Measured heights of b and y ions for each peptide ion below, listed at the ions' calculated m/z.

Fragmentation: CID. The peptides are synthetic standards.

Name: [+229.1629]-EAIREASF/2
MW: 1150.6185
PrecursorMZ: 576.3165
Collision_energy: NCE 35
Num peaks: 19
166.086 60 y1
253.118 260 y2
324.155 20 y3
350.221 400 b4^2
359.213 440 b1
397.214 30 y7^2
414.742 500 b5^2
430.250 330 b2
450.261 360 b6^2
453.198 30 y4
493.777 969 b7^2
543.334 999 b3
609.299 120 y5
699.435 50 b4
722.383 160 y6
793.420 609 y7
828.478 20 b5
899.515 60 b6
986.547 40 b7

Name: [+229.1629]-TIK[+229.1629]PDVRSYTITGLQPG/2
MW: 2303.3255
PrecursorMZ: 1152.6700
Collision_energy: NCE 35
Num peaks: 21
444.302 20 b2
801.560 180 b3
810.480 30 b10^2
867.022 30 b11^2
898.613 10 b4
917.546 30 b12^2
931.023 50 y15^2
946.056 80 b13^2
949.499 10 y9
987.565 40 y16^2
1002.598 230 b14^2
1013.640 599 b5
1036.531 10 y10
1066.628 999 b15^2
1112.708 30 b6
1115.154 30 b16^2
1192.632 20 y11
1291.700 509 y12
1503.780 100 y14
1733.036 10 b11
1861.038 20 y15

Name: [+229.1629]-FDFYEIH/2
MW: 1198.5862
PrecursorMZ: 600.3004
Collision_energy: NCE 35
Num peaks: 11
269.161 170 y2
377.239 20 b1
398.203 20 y3
492.266 280 b2
561.267 50 y4
639.334 90 b3
708.335 130 y5
802.397 110 b4
823.362 30 y6
931.440 879 b5
1044.524 999 b6

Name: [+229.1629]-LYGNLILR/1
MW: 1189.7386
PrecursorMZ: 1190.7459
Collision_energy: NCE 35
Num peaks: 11
343.254 20 b1
506.318 80 b2
514.371 30 y4
563.339 50 b3
628.414 10 y5
677.382 380 b4
685.436 30 y6
790.466 729 b5
848.499 40 y7
903.550 999 b6
1016.634 819 b7

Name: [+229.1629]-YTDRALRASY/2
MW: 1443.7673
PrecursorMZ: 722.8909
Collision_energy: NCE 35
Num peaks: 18
340.150 10 y3
393.234 50 b1
418.727 90 b5^2
475.269 30 b6^2
476.254 10 y8^2
494.281 30 b2
496.251 30 y4
526.778 20 y9^2
553.319 240 b7^2
588.838 150 b8^2
609.336 969 y5
632.354 999 b9^2
680.373 100 y6
765.409 40 b4
836.446 649 b5
949.530 30 b6
951.501 10 y8
1052.548 20 y9

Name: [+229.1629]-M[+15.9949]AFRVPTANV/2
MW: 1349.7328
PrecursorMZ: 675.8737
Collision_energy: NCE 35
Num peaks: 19
232.129 20 y2
303.166 10 y3
377.206 80 b1
378.722 10 y7^2
425.744 20 b5^2
448.243 30 b2
474.270 10 b6^2
501.267 170 y5
524.794 40 b7^2
560.313 70 b8^2
595.311 999 b3
600.335 60 y6
751.412 40 b4
756.436 50 y7
850.481 90 b5
903.505 80 y8
974.542 170 y9
1048.581 10 b7
1119.618 30 b8

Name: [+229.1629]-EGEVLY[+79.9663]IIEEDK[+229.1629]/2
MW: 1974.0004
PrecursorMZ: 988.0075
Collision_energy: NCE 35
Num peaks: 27
359.213 210 b1
376.276 999 y1
416.234 130 b2
488.282 30 y6^2
491.303 270 y2
545.277 719 b3
620.345 440 y3
644.345 579 b4
666.339 10 y8^2
715.873 20 y9^2
749.388 350 y4
757.429 410 b5
780.394 20 y10^2
808.905 20 y11^2
862.472 370 y5
975.556 220 y6
1000.459 300 b6
1113.543 300 b7
1218.586 260 y7
1226.627 240 b8
1331.670 390 y8
1355.670 340 b9
1430.738 290 y9
1484.712 180 b10
1559.781 20 y10
1599.739 559 b11
1616.802 190 y11

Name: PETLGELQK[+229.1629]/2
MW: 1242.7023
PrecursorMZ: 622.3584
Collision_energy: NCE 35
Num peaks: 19
227.103 190 b2
328.150 290 b3
376.276 859 y1
402.245 20 y5^2
441.234 130 b4
458.787 40 y6^2
498.256 60 b5
504.334 979 y2
509.311 250 y7^2
573.832 40 y8^2
617.418 330 y3
627.298 50 b6
740.383 350 b7
746.461 320 y4
803.482 999 y5
868.441 260 b8
916.567 240 y6
1017.614 310 y7
1146.657 10 y8

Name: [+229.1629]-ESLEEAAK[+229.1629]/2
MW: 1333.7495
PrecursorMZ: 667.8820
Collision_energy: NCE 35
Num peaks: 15
359.213 549 b1
376.276 549 y1
445.263 40 y6^2
446.245 480 b2
447.313 549 y2
518.350 939 y3
559.329 460 b3
647.393 839 y4
688.371 799 b4
776.435 649 y5
817.414 959 b5
888.451 629 b6
889.519 460 y6
959.488 519 b7
976.551 999 y7

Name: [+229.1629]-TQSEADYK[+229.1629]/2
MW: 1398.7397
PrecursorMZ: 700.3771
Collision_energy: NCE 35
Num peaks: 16
331.218 40 b1
376.276 110 y1
427.727 20 y5^2
459.276 70 b2
471.243 20 y6^2
539.339 999 y2
546.308 50 b3
654.366 100 y3
675.351 180 b4
725.403 120 y4
746.388 70 b5
854.446 50 y5
861.415 939 b6
941.478 130 y6
1024.479 70 b7
1069.536 40 y7